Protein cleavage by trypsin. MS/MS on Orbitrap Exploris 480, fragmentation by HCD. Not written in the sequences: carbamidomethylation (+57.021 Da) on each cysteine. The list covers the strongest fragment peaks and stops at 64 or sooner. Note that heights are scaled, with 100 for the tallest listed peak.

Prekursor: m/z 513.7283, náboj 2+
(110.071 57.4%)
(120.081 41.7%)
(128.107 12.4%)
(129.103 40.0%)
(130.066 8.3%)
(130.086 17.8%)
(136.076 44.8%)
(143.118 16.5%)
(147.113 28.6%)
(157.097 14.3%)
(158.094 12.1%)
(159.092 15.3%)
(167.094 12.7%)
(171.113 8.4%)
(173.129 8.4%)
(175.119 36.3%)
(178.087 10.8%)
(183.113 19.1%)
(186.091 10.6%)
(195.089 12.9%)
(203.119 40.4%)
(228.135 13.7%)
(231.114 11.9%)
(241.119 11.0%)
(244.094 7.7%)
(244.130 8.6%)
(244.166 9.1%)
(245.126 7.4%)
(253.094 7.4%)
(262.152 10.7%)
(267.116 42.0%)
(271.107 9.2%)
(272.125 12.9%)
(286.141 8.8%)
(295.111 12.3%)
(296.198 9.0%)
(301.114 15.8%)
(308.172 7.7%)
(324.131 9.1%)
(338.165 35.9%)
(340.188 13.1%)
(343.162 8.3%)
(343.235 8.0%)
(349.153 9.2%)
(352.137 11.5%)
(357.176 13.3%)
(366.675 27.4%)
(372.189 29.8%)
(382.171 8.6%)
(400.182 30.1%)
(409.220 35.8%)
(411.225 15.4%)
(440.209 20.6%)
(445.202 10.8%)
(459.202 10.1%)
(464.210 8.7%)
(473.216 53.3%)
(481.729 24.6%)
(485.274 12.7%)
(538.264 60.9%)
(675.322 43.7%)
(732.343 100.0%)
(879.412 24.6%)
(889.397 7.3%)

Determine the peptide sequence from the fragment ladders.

The precursor's neutral mass is 1025.442 Da, given m/z 513.7283 and charge 2+.

y series, read from the C-terminus, beginning at water plus a proton (19.018):
y1 175.119: +156.101 = R
y2 262.152: +87.033 = S
y3 409.220: +147.068 = F
y4 538.264: +129.044 = E
y5 675.322: +137.058 = H
y6 732.343: +57.021 = G
y7 879.412: +147.069 = F
Last y ion to MH+: 147.04 = M(+15.99)

b ions: N-terminus first, starting mass one proton (1.007):
b2 295.111: +294.104 = a gap that fits F + M(+15.99), or M + Y (order open)
b3 352.137: +57.026 = G

The matching sequence is M[Oxidation]FGHEFSR, which has a calculated mass of 1025.439 Da.

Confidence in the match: secure
Peak annotations: imm(H) (110.071), imm(F) (120.081), y1-NH3 (158.094), internal-GH-CO (167.094), y1 (175.119), internal-GH (195.089), b2-CH4SO (231.114), y2-NH3 (245.126), y2 (262.152), a2 (267.116), b2 (295.111), internal-GHE (324.131), y5++ (338.165), b3 (352.137), y6++ (366.675), y3 (409.220), y7++ (440.209), precursor-CH4SO++ (481.729), y4 (538.264), y5 (675.322), y6 (732.343), y7 (879.412)